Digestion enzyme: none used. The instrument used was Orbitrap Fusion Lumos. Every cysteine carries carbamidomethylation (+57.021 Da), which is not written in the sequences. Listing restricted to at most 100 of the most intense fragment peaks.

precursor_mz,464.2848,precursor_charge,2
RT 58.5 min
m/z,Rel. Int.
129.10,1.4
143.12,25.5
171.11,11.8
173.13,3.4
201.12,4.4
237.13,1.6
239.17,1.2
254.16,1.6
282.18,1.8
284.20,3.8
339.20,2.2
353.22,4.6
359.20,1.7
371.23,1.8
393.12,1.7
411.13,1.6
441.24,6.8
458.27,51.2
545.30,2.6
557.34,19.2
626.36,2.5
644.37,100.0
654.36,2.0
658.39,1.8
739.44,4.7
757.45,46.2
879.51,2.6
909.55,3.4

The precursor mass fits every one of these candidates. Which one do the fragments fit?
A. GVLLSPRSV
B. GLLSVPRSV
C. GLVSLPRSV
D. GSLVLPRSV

Answer: B
b and y ions matched to peaks: 3 for A, 7 for B, 4 for C and 1 for D.

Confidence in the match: almost certain
Fragment ions: 458.27 y4, 557.34 y5, 644.37 y6, 757.45 y7, 171.11 b2, 284.20 b3, 371.23 b4, 441.24 y4-17, 626.36 y6-18, 739.44 y7-18, 353.22 b4-18, 143.12 a2, 173.13 int. LS-28, 201.12 int. LS, 254.16 int. PR